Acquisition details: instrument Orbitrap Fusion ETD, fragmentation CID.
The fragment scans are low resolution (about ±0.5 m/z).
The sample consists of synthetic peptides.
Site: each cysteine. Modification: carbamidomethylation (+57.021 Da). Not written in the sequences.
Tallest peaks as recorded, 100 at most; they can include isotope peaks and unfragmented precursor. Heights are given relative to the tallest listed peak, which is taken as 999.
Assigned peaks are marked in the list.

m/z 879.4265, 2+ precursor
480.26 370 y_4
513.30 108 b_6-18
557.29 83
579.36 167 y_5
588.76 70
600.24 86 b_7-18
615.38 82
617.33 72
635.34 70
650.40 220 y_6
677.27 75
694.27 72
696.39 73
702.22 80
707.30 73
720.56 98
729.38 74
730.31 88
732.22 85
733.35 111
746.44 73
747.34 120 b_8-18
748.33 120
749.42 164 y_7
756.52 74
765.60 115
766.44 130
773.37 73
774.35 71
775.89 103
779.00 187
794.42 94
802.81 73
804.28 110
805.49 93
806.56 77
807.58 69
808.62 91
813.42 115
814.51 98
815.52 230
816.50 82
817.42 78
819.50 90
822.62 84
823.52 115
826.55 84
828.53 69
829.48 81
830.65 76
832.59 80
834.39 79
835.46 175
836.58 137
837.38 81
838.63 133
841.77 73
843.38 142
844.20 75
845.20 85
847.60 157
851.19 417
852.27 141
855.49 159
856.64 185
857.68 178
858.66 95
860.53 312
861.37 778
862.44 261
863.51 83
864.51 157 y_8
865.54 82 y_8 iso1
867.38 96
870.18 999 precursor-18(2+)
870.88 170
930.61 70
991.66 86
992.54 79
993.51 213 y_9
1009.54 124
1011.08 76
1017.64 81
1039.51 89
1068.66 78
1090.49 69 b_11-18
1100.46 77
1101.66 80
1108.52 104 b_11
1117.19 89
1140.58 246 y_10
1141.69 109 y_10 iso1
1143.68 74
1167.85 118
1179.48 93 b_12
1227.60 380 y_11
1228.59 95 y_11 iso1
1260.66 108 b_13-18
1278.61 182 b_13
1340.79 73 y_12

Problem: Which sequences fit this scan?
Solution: SGEGSLSFEDVAVGFTR [high]

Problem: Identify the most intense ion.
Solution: The ion observed at m/z 870.18 is precursor-18(2+). It represents the whole peptide after loss of water.

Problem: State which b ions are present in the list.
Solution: b11, b12 and b13.

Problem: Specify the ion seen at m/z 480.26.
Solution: m/z 480.26 is identified as y_4, representing the last 4 residues (GFTR), charge 1+.

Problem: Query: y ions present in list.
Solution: y4, y5, y6, y7, y8, y9, y10, y11 and y12.